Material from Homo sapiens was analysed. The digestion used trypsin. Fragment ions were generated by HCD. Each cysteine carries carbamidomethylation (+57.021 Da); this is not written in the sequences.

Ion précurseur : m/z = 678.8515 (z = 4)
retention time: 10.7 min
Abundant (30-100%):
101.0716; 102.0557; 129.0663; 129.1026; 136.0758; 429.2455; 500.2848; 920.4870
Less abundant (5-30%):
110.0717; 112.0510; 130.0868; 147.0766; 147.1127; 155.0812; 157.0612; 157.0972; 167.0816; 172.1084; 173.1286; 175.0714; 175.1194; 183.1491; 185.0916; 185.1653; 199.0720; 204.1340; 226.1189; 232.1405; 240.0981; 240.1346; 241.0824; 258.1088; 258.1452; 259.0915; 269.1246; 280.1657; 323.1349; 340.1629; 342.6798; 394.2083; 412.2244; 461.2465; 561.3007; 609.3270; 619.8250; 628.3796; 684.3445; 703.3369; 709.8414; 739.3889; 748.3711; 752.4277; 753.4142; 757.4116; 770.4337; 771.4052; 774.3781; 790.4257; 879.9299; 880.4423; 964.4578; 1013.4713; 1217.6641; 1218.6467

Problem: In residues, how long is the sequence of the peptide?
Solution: The peptide is 25 residues long.

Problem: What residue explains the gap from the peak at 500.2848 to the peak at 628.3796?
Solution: A residue mass of 128.0950, that of lysine (K), matches the observed gap of 128.0948.

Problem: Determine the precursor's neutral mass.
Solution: From (m/z − 1.00728) × 4 we get 2711.377 Da.

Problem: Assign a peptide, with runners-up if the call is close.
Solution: SSEKKPLPGNAEEQPSLYEKAPQGK (very strong, 99%)

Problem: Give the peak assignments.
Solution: 147.1127 y1 | 204.1340 y2 | 429.2455 y4 | 500.2848 y5 | 628.3796 y6 | 757.4116 y7 | 920.4870 y8 | 1217.6641 y11 | 609.3270 y11++ | 175.0714 b2 | 770.4337 b7 | 619.8250 b12++ | 684.3445 b13++ | 748.3711 b14++ | 129.1026 y1-H2O | 130.0868 y1-NH3 | 412.2244 y4-NH3 | 157.0612 b2-H2O | 752.4277 b7-H2O | 753.4142 b7-NH3 | 147.0766 a2 | 155.0812 internal-PG | 157.0972 internal-PS-CO | 167.0816 internal-PS-H2O | 185.0916 internal-PS | 226.1189 internal-QP | 240.0981 internal-EQ-H2O | 240.1346 internal-EK-H2O | 241.0824 internal-EE-H2O | 258.1088 internal-EQ | 258.1452 internal-EK | 259.0915 internal-EE | 269.1246 internal-PGN | 340.1629 internal-PGNA | 101.0716 immonium Q | 102.0557 immonium E | 136.0758 immonium Y

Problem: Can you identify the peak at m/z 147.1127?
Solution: You are looking at y1 at m/z 147.1127, which corresponds to the last residue (K), charge 1+.